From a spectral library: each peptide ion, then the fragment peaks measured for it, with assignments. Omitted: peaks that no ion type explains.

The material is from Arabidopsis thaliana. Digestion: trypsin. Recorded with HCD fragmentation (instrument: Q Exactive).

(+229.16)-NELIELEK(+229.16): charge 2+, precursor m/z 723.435
230.170   100.0 intact tag, 316.219   7.4 a1, 344.211   30.0 b1, 376.275   61.0 y1, 445.260   23.3 a2, 473.255   84.1 b2, 505.318   32.2 y2, 558.344   12.3 a3,
586.339   73.6 b3, 618.400   44.1 y3, 671.429   9.3 a4, 699.423   56.0 b4, 714.428   18.9 precursor-H2O²⁺, 714.922   42.7 precursor-NH3²⁺, 729.432   10.6 y4-H2O, 747.444   69.5 y4,
800.473   9.2 a5, 828.466   72.2 b5, 860.529   46.5 y5, 941.547   35.0 b6, 973.611   34.0 y6, 1070.593   37.1 b7, 1084.646   5.2 y7-H2O, 1102.650   19.2 y7
Probability correct: 0.99